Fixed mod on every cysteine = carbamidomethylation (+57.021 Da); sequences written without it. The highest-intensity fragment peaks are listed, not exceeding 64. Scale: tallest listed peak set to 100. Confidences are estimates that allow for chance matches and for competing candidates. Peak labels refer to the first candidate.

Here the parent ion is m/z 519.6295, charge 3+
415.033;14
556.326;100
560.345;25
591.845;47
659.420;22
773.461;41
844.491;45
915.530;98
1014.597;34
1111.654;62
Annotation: 560.345 [y5+]; 659.420 [y6+]; 773.461 [y7+]; 844.491 [y8+]; 915.530 [y9+]; 1014.597 [y10+]; 1111.654 [y11+]; 556.326 [y11++]; 591.845 [y12++]
Assignment: STSVAPVAANVGDLKK
Conf.: high
Molecular formula: C67H117N19O23 | Error: +6.2 ppm | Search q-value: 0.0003

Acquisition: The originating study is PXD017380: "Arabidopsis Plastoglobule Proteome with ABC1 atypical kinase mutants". Origin (species): Arabidopsis thaliana. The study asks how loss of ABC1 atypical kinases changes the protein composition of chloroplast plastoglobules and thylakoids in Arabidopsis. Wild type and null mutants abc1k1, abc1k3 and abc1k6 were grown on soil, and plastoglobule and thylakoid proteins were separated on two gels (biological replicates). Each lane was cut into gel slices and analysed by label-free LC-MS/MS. Sample details: strain: Col-0; time: 2.5 weeks growth; medium: soil, 16 hour photoperiod. Proteins were proteolysed with trypsin. The measurements were made on Q Exactive.